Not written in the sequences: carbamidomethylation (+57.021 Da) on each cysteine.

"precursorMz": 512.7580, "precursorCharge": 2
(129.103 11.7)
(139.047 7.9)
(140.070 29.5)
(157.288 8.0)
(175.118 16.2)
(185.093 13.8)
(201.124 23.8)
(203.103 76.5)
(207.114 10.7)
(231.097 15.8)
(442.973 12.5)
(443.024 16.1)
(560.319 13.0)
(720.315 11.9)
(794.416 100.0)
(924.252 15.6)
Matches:
1. TESFSNALR | 90%
Modified residues: none
Chemical formula: C43H69N13O16
Precursor error: +2.9 ppm
Matched intensity: 58%
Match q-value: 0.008
Source protein: Flagellar biosynthesis protein FlhA (flhA, A0AA87TEL3)
Fragment ions:
mz,ion
175.118,y_1
203.103,a_2
231.097,b_2
560.319,y_5
794.416,y_7

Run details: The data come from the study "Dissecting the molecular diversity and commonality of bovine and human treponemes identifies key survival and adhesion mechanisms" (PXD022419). Sample details: material: cell pellet. Protease used: trypsin. Instrument: Q Exactive.